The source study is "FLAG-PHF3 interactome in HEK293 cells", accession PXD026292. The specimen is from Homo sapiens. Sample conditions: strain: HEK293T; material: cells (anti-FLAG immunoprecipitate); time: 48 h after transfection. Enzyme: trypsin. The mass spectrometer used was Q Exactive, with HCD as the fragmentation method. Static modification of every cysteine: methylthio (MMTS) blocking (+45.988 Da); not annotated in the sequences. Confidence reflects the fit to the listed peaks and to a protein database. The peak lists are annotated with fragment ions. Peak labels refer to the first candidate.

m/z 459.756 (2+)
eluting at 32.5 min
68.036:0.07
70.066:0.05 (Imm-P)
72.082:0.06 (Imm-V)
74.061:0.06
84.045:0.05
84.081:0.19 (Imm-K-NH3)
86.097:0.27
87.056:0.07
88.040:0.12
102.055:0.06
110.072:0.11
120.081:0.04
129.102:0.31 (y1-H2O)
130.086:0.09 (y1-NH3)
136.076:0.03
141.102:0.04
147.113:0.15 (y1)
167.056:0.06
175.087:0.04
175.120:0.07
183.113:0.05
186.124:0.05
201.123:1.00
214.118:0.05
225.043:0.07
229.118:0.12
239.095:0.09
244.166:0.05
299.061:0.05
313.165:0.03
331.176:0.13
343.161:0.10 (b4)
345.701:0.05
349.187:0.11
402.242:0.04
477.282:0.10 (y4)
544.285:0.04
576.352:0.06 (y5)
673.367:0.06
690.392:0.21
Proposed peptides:
1. SSPAVSRSK (prob. 90%)
Chemical formula: C37H67N13O14 | Calculated mass: 917.4930 Da | Cleavages seen: 3 of 8 | Protein's organism: Homo sapiens | Order taken from the database: S1-A4, S6-S8